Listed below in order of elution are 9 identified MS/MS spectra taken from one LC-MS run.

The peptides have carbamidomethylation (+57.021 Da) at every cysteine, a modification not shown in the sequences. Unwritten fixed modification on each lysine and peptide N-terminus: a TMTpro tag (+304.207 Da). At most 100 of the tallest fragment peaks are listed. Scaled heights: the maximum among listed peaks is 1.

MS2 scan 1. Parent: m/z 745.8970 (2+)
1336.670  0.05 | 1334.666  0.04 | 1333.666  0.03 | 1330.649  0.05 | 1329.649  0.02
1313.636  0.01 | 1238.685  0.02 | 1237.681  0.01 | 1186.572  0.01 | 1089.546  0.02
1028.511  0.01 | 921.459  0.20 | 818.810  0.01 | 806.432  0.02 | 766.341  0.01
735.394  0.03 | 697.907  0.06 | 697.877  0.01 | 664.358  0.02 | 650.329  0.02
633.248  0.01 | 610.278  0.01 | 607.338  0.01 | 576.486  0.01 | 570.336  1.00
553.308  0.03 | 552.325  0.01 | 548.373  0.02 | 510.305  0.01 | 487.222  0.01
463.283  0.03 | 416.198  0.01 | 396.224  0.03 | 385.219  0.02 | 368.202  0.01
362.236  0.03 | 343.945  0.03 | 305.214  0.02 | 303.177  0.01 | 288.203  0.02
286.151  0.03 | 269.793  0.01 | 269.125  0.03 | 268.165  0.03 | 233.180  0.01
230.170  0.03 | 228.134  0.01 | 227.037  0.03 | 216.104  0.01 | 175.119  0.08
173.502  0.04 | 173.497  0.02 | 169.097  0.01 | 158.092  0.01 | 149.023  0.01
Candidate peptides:
#1 GTSGGAADPAVQR (prob. 0.99)
Cleavages seen: 10 of 12 | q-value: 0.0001
Fragment ions:
175.119 → y1
303.177 → y2
570.336 → y5
1028.511 → y11
362.236 → b1
463.283 → b2
607.338 → b4
664.358 → b5
735.394 → b6
806.432 → b7
921.459 → b8
1089.546 → b10
158.092 → y1-17
286.151 → y2-17
385.219 → y3-17
553.308 → y5-17
169.097 → internal PA
228.134 → internal VQ
268.165 → internal PAV
396.224 → internal PAVQ
305.214 → whole tag

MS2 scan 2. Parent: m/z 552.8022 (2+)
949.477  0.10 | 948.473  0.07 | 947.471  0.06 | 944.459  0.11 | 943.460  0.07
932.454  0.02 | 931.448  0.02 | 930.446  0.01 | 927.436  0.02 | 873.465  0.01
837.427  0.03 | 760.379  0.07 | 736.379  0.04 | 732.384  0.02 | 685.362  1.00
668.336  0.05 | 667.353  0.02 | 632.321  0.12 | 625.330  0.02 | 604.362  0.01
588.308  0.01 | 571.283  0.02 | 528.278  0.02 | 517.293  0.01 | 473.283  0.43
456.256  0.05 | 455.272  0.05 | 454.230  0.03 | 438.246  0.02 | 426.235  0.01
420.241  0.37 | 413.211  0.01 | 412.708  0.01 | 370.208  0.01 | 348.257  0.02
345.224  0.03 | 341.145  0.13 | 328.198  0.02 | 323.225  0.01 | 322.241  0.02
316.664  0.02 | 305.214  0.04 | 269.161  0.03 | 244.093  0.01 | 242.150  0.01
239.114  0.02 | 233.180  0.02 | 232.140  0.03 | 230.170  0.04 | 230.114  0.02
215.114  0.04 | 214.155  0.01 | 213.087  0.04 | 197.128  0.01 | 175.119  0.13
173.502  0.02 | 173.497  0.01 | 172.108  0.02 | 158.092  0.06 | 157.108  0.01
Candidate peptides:
#1 DPDQLGR (prob. 0.98)
Cleavages seen: 6 of 6 | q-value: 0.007
Fragment ions:
175.119 → y1
232.140 → y2
345.224 → y3
473.283 → y4
588.308 → y5
685.362 → y6
420.241 → b1
517.293 → b2
632.321 → b3
760.379 → b4
873.465 → b5
157.108 → y1-18
158.092 → y1-17
215.114 → y2-17
328.198 → y3-17
455.272 → y4-18
456.256 → y4-17
571.283 → y5-17
667.353 → y6-18
668.336 → y6-17
732.384 → a4
213.087 → internal PD
214.155 → internal QL-28
242.150 → internal QL
244.093 → internal DQ
341.145 → internal PDQ
454.230 → internal PDQL
305.214 → whole tag

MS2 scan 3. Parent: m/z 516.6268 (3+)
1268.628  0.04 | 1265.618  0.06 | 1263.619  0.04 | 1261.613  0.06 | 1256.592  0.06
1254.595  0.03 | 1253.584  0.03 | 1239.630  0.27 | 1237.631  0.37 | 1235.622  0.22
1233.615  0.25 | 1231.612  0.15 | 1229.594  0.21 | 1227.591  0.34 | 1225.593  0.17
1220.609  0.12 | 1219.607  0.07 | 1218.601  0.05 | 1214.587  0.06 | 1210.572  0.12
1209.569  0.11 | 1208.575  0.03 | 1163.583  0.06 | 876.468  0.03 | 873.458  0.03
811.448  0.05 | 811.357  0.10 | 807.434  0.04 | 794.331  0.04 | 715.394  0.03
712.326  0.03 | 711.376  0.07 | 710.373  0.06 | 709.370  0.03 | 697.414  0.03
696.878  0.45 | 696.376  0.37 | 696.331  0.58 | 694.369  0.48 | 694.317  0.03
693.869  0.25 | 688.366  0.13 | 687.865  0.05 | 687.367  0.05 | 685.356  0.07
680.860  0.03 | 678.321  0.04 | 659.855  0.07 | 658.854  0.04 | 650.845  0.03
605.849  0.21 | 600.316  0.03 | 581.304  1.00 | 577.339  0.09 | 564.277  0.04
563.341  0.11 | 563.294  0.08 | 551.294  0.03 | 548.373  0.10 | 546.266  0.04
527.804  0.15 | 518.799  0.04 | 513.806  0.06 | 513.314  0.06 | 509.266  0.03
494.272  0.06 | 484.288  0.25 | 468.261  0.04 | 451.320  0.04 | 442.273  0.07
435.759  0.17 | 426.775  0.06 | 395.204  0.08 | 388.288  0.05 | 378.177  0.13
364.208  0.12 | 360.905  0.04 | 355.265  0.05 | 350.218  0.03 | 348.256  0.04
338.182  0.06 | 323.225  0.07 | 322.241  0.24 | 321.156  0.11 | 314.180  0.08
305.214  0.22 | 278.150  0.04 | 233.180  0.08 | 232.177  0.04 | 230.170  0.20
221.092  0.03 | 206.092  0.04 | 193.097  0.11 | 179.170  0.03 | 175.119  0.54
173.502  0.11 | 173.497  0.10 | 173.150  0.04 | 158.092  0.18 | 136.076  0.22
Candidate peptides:
#1 KDDSVGYR (prob. 0.99)
Cleavages seen: 7 of 7 | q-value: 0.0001
Fragment ions:
175.119 → y1
338.182 → y2
395.204 → y3
494.272 → y4
581.304 → y5
696.331 → y6
811.357 → y7
426.775 → b2^2+
484.288 → b3^2+
527.804 → b4^2+
577.339 → b5^2+
605.849 → b6^2+
158.092 → y1-17
321.156 → y2-17
378.177 → y3-17
563.294 → y5-18
564.277 → y5-17
678.321 → y6-18
794.331 → y7-17
518.799 → b4-18^2+
136.076 → Imm-Y
305.214 → whole tag

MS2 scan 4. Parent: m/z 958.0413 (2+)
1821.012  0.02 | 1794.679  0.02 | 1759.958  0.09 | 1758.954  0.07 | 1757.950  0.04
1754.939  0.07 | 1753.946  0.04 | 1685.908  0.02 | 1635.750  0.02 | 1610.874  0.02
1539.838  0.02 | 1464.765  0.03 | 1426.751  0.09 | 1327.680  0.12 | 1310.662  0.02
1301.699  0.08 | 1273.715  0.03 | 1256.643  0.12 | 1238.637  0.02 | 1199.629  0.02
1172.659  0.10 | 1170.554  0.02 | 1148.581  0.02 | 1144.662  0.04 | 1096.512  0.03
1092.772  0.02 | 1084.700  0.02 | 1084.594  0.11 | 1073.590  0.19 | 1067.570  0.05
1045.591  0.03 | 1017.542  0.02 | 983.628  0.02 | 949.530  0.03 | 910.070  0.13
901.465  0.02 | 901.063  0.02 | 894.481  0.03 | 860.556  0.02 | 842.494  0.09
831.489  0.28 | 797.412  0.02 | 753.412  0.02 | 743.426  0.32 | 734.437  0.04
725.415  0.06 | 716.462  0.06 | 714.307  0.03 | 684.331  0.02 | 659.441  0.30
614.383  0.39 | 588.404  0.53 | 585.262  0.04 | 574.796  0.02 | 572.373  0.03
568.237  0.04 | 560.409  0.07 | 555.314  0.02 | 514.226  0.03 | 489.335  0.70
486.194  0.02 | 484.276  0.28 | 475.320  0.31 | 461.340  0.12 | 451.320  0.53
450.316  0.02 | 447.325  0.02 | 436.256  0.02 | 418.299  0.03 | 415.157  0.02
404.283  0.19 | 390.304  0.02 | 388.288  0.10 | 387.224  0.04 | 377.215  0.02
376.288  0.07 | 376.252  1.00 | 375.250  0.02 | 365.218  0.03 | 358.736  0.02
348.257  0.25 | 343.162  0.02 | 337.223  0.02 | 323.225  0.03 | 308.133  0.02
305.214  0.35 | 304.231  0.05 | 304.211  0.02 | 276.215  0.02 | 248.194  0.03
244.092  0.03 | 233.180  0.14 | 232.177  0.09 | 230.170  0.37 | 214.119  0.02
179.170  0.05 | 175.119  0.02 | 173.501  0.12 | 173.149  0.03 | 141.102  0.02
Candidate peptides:
#1 AIVAGDQNVEYK (prob. 0.99)
Cleavages seen: 10 of 11 | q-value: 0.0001
Fragment ions:
451.320 → y1
614.383 → y2
743.426 → y3
842.494 → y4
1084.594 → y6
1199.629 → y7
1256.643 → y8
1327.680 → y9
1426.751 → y10
1539.838 → y11
376.252 → b1
489.335 → b2
588.404 → b3
659.441 → b4
716.462 → b5
831.489 → b6
1073.590 → b8
1172.659 → b9
1301.699 → b10
1464.765 → b11
725.415 → y3-18
1067.570 → y6-17
1238.637 → y8-18
1310.662 → y9-17
348.257 → a1
461.340 → a2
560.409 → a3
1045.591 → a8
1144.662 → a9
1273.715 → a10
949.530 → prec-17^2+
214.119 → internal NV
244.092 → internal DQ
343.162 → internal NVE
415.157 → internal GDQN
305.214 → whole tag

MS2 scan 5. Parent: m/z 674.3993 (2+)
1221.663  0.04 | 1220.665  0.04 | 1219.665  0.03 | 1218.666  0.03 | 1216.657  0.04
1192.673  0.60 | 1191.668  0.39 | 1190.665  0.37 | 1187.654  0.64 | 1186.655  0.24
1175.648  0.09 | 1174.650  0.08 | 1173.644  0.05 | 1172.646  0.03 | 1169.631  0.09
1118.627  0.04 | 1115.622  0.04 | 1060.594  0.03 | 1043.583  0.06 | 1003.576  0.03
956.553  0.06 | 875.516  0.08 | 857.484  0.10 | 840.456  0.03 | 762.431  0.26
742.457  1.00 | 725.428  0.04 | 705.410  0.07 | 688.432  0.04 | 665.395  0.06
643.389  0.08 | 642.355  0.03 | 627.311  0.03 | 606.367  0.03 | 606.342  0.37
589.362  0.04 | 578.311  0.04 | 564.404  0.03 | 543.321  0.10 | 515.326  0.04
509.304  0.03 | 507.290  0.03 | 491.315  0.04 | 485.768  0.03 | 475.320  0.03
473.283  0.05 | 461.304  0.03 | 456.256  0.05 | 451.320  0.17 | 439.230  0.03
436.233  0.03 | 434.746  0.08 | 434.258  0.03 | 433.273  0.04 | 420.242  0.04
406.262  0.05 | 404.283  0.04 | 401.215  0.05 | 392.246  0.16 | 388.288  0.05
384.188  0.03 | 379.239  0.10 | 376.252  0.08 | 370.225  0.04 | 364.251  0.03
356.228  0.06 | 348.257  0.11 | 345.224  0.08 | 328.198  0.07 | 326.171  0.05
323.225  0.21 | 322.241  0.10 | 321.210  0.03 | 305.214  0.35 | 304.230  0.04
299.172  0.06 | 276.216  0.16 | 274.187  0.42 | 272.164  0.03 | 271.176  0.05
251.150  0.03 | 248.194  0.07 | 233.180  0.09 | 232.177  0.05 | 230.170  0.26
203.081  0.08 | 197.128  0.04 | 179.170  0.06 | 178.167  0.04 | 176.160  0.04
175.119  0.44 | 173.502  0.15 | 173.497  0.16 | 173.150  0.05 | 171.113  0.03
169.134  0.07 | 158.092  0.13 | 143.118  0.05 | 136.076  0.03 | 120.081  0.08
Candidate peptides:
#1 SVDVGLQGLR (prob. 0.99)
Cleavages seen: 9 of 9 | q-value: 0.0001
Fragment ions:
175.119 → y1
345.224 → y3
473.283 → y4
643.389 → y6
742.457 → y7
857.484 → y8
956.553 → y9
392.246 → b1
491.315 → b2
606.342 → b3
705.410 → b4
762.431 → b5
875.516 → b6
1003.576 → b7
1060.594 → b8
158.092 → y1-17
271.176 → y2-17
328.198 → y3-17
456.256 → y4-17
725.428 → y7-17
840.456 → y8-17
420.242 → y8-18^2+
364.251 → a1
665.395 → prec-18^2+
299.172 → internal GLQ
305.214 → whole tag

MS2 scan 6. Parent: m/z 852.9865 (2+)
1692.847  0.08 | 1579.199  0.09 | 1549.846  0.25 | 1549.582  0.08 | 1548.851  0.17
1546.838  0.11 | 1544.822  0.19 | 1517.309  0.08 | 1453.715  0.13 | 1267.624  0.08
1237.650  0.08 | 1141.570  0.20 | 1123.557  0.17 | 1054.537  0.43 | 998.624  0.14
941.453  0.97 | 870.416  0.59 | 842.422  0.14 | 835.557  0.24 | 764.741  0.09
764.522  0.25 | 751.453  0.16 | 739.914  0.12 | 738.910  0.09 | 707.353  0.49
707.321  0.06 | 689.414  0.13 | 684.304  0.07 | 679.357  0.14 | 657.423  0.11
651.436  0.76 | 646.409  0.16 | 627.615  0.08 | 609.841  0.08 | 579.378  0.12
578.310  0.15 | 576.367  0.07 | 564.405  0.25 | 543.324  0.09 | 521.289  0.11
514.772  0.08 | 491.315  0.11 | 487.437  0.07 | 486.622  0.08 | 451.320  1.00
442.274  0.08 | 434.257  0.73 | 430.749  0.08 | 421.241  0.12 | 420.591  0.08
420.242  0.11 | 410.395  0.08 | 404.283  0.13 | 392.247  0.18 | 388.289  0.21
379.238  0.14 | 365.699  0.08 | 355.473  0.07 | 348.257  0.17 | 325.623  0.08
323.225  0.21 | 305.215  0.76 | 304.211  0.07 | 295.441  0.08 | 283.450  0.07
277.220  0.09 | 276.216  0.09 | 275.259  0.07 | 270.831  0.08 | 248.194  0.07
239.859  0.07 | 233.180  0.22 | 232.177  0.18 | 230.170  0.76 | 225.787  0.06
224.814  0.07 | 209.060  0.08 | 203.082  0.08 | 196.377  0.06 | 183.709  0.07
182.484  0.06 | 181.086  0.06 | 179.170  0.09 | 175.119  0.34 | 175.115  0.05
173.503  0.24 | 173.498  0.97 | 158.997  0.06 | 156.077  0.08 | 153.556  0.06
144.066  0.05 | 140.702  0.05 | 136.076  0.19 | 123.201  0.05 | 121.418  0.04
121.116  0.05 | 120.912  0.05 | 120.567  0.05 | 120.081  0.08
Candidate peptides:
#1 ESGEYAISIK (prob. 0.99)
Cleavages seen: 9 of 9 | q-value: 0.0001
Fragment ions:
451.320 → y1
564.405 → y2
651.436 → y3
764.522 → y4
835.557 → y5
998.624 → y6
434.257 → b1
521.289 → b2
578.310 → b3
707.353 → b4
870.416 → b5
941.453 → b6
1054.537 → b7
1141.570 → b8
1123.557 → b8-18
679.357 → a4
842.422 → a5
136.076 → Imm-Y
305.215 → whole tag

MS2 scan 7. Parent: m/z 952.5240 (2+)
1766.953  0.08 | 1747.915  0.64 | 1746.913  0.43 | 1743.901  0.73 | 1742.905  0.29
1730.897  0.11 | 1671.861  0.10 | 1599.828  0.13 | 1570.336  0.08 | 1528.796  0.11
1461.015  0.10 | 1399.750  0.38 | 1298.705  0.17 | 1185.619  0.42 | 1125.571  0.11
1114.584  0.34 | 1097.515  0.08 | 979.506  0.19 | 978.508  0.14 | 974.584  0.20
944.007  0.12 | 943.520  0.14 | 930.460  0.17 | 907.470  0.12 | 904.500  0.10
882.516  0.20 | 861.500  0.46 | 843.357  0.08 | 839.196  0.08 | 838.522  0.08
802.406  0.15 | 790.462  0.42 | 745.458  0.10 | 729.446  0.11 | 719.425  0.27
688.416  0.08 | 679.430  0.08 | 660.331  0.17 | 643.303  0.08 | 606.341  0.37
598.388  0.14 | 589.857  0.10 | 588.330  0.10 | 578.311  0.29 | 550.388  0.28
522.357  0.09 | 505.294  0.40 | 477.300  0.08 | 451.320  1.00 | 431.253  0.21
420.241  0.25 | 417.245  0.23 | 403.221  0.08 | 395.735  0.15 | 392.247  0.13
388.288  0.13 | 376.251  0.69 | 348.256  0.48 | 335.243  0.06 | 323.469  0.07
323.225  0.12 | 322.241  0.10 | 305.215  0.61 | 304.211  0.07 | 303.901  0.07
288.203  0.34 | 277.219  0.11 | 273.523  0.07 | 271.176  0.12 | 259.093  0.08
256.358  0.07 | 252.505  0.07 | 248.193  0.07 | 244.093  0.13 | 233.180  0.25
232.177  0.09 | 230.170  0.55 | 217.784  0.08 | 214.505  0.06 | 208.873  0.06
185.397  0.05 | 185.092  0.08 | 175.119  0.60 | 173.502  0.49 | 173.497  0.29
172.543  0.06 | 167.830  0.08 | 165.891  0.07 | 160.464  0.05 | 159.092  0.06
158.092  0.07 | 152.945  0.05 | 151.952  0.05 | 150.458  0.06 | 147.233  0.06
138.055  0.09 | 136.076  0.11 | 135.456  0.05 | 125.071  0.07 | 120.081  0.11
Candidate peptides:
#1 AETLAALQAANEELR (prob. 0.99)
Cleavages seen: 12 of 14 | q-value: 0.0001
Fragment ions:
175.119 → y1
288.203 → y2
417.245 → y3
660.331 → y5
802.406 → y7
930.460 → y8
1114.584 → y10
1185.619 → y11
1298.705 → y12
1399.750 → y13
1528.796 → y14
376.251 → b1
505.294 → b2
606.341 → b3
719.425 → b4
790.462 → b5
861.500 → b6
974.584 → b7
158.092 → y1-17
271.176 → y2-17
643.303 → y5-17
588.330 → b3-18
1599.828 → b13-17
348.256 → a1
477.300 → a2
943.520 → prec-18^2+
944.007 → prec-17^2+
305.215 → whole tag

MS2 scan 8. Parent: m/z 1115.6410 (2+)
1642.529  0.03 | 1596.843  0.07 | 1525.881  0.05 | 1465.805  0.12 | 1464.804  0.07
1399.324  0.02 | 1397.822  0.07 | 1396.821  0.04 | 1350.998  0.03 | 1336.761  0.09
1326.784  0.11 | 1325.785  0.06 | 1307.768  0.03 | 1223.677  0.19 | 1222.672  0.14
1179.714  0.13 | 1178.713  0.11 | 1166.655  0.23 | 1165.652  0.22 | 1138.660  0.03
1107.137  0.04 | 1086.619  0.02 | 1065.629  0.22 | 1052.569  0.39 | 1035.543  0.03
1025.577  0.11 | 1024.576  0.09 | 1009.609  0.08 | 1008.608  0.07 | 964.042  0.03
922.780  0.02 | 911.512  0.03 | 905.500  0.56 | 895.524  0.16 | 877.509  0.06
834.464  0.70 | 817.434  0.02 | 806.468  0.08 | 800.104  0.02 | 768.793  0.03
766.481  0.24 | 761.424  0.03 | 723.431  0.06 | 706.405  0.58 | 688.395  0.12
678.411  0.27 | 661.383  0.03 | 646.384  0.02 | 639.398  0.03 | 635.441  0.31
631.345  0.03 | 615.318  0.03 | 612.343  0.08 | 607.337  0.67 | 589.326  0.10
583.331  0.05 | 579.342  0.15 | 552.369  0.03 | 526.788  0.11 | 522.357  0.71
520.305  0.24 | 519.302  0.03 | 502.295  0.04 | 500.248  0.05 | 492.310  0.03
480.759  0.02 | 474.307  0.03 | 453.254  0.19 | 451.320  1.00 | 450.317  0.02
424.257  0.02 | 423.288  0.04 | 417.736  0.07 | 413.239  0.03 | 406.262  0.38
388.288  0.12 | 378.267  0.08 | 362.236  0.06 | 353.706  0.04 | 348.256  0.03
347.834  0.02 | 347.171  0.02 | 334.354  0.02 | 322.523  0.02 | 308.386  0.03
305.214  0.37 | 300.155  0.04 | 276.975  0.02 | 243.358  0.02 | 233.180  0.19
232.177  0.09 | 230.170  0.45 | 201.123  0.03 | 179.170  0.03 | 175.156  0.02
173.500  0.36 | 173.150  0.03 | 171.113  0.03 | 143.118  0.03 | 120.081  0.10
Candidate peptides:
#1 TNSVQAFLGLEMLAK (prob. 0.99)
Cleavages seen: 14 of 14 | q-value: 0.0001
Fragment ions:
451.320 → y1
522.357 → y2
635.441 → y3
766.481 → y4
895.524 → y5
1008.608 → y6
1065.629 → y7
1178.713 → y8
1325.785 → y9
1396.821 → y10
406.262 → b1
520.305 → b2
607.337 → b3
706.405 → b4
834.464 → b5
905.500 → b6
1052.569 → b7
1165.652 → b8
1222.672 → b9
1464.804 → b11
877.509 → y5-18
1307.768 → y9-18
502.295 → b2-18
589.326 → b3-18
688.395 → b4-18
817.434 → b5-17
1035.543 → b7-17
378.267 → a1
492.310 → a2
579.342 → a3
678.411 → a4
806.468 → a5
1024.576 → a7
1107.137 → prec-17^2+
143.118 → internal LG-28
171.113 → internal LG
300.155 → internal GLE
347.171 → internal QAF
413.239 → internal LGLE
120.081 → Imm-F
305.214 → whole tag
1009.609 → y6 isotope
1025.577 → a7 isotope
1166.655 → b8 isotope
1179.714 → y8 isotope
1223.677 → b9 isotope
1465.805 → b11 isotope

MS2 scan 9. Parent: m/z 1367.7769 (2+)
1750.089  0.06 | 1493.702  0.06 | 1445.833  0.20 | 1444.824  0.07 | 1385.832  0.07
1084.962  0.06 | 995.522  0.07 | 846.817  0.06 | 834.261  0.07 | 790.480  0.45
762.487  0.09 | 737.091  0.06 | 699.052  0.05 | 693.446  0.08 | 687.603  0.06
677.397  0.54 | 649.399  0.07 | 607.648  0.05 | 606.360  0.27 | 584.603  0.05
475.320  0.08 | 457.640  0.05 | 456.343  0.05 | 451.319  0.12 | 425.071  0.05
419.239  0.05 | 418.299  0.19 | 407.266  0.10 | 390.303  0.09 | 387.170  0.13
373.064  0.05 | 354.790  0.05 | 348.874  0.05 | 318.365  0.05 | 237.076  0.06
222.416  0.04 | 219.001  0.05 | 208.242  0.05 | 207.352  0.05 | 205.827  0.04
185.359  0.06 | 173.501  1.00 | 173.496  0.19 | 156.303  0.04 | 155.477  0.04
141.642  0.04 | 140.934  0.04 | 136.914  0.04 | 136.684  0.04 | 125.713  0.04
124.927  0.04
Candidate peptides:
#1 IGMAIPAM[+15.9949]AIPPVIMNTLEK (prob. 0.90)
Cleavages seen: 8 of 19 | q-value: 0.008
Fragment ions:
451.319 → y1
693.446 → y3
1445.833 → y10
418.299 → b1
475.320 → b2
606.360 → b3
677.397 → b4
790.480 → b5
390.303 → a1
649.399 → a4
762.487 → a5
387.170 → internal PAM[+15.9949]A
407.266 → internal IPPV

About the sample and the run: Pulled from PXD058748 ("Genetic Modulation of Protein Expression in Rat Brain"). The sample material stems from Rattus norvegicus. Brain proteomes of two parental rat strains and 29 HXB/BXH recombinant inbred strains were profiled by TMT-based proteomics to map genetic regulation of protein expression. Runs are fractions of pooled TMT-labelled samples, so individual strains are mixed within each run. Sample conditions: material: whole brain. Peptides were generated by digestion with trypsin. Mass spectrometer: Orbitrap Fusion. Fragmentation method: HCD.